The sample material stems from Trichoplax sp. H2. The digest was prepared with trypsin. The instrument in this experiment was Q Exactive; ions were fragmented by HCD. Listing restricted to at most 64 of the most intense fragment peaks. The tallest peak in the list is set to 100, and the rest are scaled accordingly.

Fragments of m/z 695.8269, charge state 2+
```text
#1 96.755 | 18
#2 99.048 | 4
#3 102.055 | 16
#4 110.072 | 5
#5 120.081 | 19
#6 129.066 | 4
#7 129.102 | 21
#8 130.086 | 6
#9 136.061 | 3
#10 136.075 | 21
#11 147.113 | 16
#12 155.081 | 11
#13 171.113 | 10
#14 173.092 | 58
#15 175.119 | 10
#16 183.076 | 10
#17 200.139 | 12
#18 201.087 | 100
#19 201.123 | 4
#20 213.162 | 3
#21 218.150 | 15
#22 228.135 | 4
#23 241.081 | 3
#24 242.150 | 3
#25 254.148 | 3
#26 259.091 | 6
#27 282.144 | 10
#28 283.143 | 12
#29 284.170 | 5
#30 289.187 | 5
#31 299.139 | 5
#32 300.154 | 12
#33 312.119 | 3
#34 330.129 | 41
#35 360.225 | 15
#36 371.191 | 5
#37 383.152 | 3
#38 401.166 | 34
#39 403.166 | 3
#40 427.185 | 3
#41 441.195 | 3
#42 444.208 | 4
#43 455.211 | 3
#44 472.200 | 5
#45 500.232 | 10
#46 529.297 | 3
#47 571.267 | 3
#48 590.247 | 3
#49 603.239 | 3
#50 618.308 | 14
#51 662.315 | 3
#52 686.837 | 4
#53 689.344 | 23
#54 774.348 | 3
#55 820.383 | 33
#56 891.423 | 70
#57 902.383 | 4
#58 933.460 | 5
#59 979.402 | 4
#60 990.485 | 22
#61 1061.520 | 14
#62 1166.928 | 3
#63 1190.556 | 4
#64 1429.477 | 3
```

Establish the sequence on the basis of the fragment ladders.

The precursor m/z of 695.8269 at charge 2+ translates to a neutral mass of 1389.639 Da.

y ions read from the C-terminal end; the starting point is water plus a proton (19.018):
y1 147.113: +128.095 = K
y2 218.150: +71.037 = A
y3 289.187: +71.037 = A
y4 360.225: +71.038 = A
y6 618.308: +258.083 = maybe E + E
y7 689.344: +71.036 = A
y8 820.383: +131.039 = M
y9 891.423: +71.040 = A
y10 990.485: +99.062 = V
y11 1061.520: +71.035 = A
y12 1190.556: +129.036 = E
Last y ion to MH+: 200.09 = a mass that would fit A + E

b ladder (N-terminus first), start = proton (1.007):
b2 201.087: +200.080 = a mass that would fit A + E
b3 330.129: +129.042 = E
b4 401.166: +71.037 = A
b5 500.232: +99.066 = V
b6 571.267: +71.035 = A
b 902.383: +331.116 = residues left unassigned

Between the cleavages of b 902.383 and y 618.308, by the precursor mass: 129.04 = E
Between the cleavages of b 902.383 and y 360.225, by the precursor mass: 129.05 = E

That gives <gap 200.080>EAVAMAEEAAAK; these steps do not settle the rest.

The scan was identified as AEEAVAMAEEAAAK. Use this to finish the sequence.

AE weighs 200.080, for the gap of 200.080.
The whole peptide comes to 1389.645 Da, against 1389.639 measured.

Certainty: 99%
Interpreted peaks:
  201.087 b2
  891.423 y9
  173.092 a2
  330.129 b3
  401.166 b4
  820.383 y8
  689.344 y7
  990.485 y10
  129.102 y1-18
  102.055 Imm-E
  147.113 y1
  360.225 y4
  218.150 y2
  618.308 y6
  1061.520 y11
  300.154 internal EAV
  200.139 y2-18
  171.113 internal AV
  500.232 b5
  183.076 b2-18
  282.144 internal EAV-18
  130.086 y1-17
  259.091 internal EE
  371.191 internal EAVA
  289.187 y3
  201.123 y2-17
  1190.556 y12
  902.383 b9
  242.150 internal AVA
  312.119 b3-18
  403.166 internal AMAE
  383.152 b4-18
  571.267 b6
  241.081 internal EE-18